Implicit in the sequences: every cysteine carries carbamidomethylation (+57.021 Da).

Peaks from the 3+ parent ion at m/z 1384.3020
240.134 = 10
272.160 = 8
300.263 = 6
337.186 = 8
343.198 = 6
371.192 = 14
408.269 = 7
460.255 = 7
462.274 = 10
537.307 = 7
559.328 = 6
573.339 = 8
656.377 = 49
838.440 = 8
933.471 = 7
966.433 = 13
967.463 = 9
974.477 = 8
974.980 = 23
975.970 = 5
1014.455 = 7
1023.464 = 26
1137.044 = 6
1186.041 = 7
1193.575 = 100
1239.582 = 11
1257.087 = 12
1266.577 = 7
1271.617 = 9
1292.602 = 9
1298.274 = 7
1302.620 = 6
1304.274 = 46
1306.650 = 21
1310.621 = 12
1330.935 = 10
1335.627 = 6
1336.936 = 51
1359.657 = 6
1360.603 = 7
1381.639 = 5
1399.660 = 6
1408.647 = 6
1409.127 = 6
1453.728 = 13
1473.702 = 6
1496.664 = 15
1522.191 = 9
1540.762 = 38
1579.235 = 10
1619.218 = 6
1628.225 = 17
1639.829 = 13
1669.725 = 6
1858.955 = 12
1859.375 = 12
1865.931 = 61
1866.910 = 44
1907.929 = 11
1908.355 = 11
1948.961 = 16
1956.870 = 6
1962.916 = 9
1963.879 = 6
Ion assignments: 408.27 y4+, 537.31 y5+, 838.44 y8+, 967.46 y9+, 1193.58 y11+, 1306.65 y12+, 1453.73 y13+, 1540.76 y14+, 1639.83 y15+, 1865.93 y17+, 933.47 y17++, 1257.09 y22++, 1522.19 y27++, 1628.23 y29++, 1336.94 y36+++, 240.13 b3+, 337.19 b4+, 1948.96 y18-H3PO4+, 974.98 y18-H3PO4++, 1579.24 y29-H3PO4++, 1619.22 y29-H2O++, 1669.73 y30-H3PO4++, 460.26 int PPPPA, 573.34 int PPPPAL
Match: AAPPPPALT[+79.9663]PDSQTVDSSCK[+4.0251]T[+79.9663]PEVSFLPEEATEEAGVR[+6.0201]
Certainty: 75%
Neutral mass: 4149.884 Da

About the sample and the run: Material from Homo sapiens was analysed. The sample: strain: Jurkat (CD22BBz CAR clone) co-incubated with NALM6; material: cells; time: 15 min co-incubation; extract: phosphopeptides (TiO2 and Fe-NTA enrichment); fraction: high pH fraction 5. The protease used was trypsin. Mass spectrometer Q Exactive HF-X, fragmentation HCD.